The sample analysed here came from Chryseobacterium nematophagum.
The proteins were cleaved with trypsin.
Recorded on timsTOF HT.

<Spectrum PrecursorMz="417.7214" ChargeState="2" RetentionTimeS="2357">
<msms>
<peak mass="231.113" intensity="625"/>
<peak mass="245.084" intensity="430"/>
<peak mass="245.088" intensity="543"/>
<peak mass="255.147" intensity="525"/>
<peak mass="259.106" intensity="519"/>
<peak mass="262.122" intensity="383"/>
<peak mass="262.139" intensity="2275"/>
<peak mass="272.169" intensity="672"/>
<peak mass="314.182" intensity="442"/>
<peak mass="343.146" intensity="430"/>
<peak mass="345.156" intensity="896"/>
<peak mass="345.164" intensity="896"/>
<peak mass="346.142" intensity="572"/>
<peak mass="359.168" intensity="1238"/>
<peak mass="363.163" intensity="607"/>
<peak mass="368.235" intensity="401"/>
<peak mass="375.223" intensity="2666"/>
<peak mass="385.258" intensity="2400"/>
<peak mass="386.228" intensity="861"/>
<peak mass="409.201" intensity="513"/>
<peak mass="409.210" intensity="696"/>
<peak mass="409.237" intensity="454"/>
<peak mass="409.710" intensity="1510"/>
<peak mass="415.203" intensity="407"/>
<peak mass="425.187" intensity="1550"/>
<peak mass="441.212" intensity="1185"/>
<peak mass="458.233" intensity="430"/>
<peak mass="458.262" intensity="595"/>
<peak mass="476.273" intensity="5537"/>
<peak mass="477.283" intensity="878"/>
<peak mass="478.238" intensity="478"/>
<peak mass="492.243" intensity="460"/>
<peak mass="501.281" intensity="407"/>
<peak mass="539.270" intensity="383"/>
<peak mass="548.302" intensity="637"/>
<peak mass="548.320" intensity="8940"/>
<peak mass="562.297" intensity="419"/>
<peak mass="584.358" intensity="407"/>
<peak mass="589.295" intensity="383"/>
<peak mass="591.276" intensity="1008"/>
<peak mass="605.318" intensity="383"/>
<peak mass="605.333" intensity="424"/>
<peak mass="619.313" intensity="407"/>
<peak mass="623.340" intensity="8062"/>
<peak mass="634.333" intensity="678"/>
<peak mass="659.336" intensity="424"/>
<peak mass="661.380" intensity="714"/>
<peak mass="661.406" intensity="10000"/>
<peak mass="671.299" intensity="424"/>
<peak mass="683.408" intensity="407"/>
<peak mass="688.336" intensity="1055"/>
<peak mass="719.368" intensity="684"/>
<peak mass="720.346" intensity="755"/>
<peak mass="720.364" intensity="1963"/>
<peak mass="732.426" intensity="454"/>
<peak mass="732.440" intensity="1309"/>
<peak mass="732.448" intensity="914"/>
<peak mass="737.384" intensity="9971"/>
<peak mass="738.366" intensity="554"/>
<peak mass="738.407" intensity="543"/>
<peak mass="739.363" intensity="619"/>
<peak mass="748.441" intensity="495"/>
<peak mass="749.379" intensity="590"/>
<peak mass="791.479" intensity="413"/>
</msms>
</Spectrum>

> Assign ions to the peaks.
{"y2 +DK": 262.14, "y3 +L": 375.22, "y4 +T": 476.27, "y5 +F": 623.34, "y6 +N": 737.38, "b3 +PNF": 359.17, "b6 +TLD": 688.34, "y4-H2O": 458.26, "y5-H2O": 605.33, "y6-H2O": 719.37, "y6-NH3": 720.36, "b6-NH3": 671.30, "p-NH3²⁺": 409.21}

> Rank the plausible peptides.
PNFTLDK (confident)

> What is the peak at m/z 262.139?
Identity of m/z 262.139: y2 - the last 2 residues (DK), charge 1+.

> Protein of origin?
RHS repeat protein (D1631_08405, A0A3M7TEC9), residues 483 to 489; it is shared, with other genes numbering 2.

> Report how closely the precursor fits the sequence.
m/z calculated: 417.7214. Resulting error: -0.1 ppm.